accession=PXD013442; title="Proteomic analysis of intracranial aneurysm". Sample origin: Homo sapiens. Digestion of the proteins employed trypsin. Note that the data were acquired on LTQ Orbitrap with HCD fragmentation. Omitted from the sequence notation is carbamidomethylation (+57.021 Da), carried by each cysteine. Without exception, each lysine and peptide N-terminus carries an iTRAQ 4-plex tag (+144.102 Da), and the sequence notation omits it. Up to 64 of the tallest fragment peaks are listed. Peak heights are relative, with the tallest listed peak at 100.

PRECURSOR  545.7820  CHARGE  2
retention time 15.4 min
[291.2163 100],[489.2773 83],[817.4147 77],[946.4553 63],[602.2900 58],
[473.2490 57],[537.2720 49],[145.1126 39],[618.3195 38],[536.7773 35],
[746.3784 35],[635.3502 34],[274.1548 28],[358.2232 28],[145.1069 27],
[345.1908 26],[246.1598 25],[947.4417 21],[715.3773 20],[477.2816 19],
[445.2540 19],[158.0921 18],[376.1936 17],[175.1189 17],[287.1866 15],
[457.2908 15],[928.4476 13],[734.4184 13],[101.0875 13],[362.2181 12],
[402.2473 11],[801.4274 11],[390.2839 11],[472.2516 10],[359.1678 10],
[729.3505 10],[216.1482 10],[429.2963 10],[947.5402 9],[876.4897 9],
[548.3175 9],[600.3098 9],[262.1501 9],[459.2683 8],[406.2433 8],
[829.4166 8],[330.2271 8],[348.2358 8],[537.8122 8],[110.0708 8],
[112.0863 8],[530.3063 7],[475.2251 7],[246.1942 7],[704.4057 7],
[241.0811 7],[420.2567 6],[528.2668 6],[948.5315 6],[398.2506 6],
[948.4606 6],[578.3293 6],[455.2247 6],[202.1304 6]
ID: EAQELNSR, almost certain
PTMs: only the fixed ones; Error: -3.8 ppm; Explained intensity: 52%; Cleavages seen: 7 of 7; Protein: Laminin subunit alpha-5 (LAMA5, O15230); Residues: 2397-2404; Protein's organism: Homo sapiens; Precursor neutral mass: 1089.549 Da; Order not fixed by the main ion series: none
Assigned peaks:
m/z 175.12: y1
m/z 262.15: y2
m/z 376.19: y3
m/z 489.28: y4
m/z 618.32: y5
m/z 746.38: y6
m/z 817.41: y7
m/z 274.15: b1
m/z 345.19: b2
m/z 473.25: b3
m/z 602.29: b4
m/z 715.38: b5
m/z 829.42: b6
m/z 158.09: y1-NH3
m/z 359.17: y3-NH3
m/z 472.25: y4-NH3
m/z 600.31: y5-H2O
m/z 729.35: y6-NH3
m/z 246.16: a1
m/z 445.25: a3
m/z 801.43: a6
m/z 536.78: parent-H2O^2
m/z 537.27: parent-NH3^2
m/z 112.09: Imm-R-NH3